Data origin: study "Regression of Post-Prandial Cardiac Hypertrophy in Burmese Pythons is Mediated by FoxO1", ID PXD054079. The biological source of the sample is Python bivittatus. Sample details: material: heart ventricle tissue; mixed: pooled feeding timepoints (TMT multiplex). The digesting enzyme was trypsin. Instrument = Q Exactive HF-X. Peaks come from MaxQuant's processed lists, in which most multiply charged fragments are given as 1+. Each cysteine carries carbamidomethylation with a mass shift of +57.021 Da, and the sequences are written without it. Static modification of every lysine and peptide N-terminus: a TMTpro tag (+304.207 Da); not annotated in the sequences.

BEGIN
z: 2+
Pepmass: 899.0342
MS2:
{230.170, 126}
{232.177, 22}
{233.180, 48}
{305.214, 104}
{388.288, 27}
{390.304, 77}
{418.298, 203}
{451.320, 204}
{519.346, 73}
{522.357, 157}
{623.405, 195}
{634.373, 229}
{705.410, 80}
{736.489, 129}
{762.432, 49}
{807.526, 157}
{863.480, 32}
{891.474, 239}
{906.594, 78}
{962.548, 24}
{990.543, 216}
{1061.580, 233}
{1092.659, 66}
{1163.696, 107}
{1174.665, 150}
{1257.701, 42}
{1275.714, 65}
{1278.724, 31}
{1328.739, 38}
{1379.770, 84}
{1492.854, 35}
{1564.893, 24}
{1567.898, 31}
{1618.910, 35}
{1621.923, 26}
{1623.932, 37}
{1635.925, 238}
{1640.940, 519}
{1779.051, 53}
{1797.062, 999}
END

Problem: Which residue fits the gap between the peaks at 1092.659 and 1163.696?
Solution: Delta = 71.037; match: alanine (A) (residue mass 71.037).

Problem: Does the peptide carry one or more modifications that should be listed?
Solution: No, none.

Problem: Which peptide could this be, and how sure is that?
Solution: LTDAGEVALTAK
Certainty: 0.99
Could also be: n/a

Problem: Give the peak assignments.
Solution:
- 1797.062: precursor
- 891.474: b(6)
- 1061.580: b(8)
- 634.373: b(3)
- 990.543: b(7)
- 451.320: y(1)
- 418.298: b(1)
- 623.405: y(3)
- 807.526: y(5)
- 522.357: y(2)
- 1174.665: b(9)
- 736.489: y(4)
- 1163.696: y(9)
- 305.214: intact tag
- 1379.770: y(11)
- 705.410: b(4)
- 906.594: y(6)
- 390.304: a(1)
- 519.346: b(2)
- 1092.659: y(8)
- 1275.714: b(10)
- 762.432: b(5)
- 1257.701: b(10)-H2O
- 1328.739: b(11)-H2O
- 863.480: a(6)
- 1278.724: y(10)
- 962.548: a(7)

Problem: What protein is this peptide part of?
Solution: Titin (TTN, A0A9F5I8Y1), residues 11551 to 11562.

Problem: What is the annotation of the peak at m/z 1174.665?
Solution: The peak at m/z 1174.665 belongs to b(9), i.e. the first 9 residues (LTDAGEVAL), charge 1+.